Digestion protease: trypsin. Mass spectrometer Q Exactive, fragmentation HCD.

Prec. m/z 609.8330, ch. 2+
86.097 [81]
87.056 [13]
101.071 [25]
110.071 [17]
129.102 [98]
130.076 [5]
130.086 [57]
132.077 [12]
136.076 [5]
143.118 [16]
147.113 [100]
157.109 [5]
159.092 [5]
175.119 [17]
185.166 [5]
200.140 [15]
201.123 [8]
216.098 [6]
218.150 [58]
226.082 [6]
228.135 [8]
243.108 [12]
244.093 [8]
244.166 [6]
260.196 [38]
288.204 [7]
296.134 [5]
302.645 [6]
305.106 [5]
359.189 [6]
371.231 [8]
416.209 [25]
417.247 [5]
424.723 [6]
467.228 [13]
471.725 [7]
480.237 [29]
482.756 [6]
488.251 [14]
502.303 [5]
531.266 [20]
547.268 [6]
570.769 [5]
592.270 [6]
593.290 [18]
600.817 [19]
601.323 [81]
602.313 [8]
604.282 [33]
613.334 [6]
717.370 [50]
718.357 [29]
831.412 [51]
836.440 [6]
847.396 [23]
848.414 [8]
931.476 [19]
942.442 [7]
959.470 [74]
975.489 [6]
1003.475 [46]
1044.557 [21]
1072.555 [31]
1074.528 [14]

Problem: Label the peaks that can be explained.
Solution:
147.113,y1 +K
260.196,y2 +L
502.303,y4 +NQ
547.268,b4
604.282,b5 +G
302.645,b5(2+)
717.370,b6 +L
359.189,b6(2+)
831.412,b7 +N
416.209,b7(2+)
959.470,b8 +Q
480.237,b8(2+)
1072.555,b9 +L
129.102,y1-H2O
130.086,y1-NH3
371.231,y3-NH3
1044.557,y9-H2O
942.442,b8-NH3
471.725,b8-NH3(2+)
931.476,a8
601.323,p-NH3(2+)
200.140,int(LN-CO)
216.098,int(NE-CO)
226.082,int(NE-H2O)
228.135,int(LN)
243.108,int(NQ)
244.093,int(NE)
86.097,Imm-L/I
87.056,Imm-N
101.071,Imm-Q

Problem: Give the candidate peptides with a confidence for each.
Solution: RFNEGLNQLK, 0.99

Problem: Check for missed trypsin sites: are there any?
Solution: Cleavage was missed after R1, for a total of 1.

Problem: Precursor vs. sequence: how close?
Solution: The mass error is -0.2 ppm, as the calculated m/z is 609.8331.